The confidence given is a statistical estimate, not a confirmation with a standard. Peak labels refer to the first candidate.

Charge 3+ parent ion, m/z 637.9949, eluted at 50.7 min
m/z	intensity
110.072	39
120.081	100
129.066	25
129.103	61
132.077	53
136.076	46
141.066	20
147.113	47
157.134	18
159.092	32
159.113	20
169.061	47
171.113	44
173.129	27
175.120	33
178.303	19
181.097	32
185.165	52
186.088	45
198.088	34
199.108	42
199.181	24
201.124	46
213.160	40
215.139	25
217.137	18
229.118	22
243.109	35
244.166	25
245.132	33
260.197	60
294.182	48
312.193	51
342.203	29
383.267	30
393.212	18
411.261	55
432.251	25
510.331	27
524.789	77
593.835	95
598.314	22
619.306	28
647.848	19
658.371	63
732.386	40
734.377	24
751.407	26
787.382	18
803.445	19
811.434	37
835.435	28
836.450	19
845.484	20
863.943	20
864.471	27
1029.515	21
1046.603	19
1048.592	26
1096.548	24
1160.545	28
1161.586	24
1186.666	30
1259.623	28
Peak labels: none
Call: no confident match

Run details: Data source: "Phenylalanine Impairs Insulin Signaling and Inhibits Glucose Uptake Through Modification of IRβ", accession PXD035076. Taxonomy: Homo sapiens. Experimental condition: strain: HepG2; material: cells; genotype: ectopic expression of FLAG-tagged insulin receptor; extract: anti-FLAG immunoprecipitation of insulin receptor, on-bead trypsin digest. Digestion of the proteins employed trypsin. Peptides were fragmented with HCD and the spectra were recorded on Orbitrap Fusion Lumos.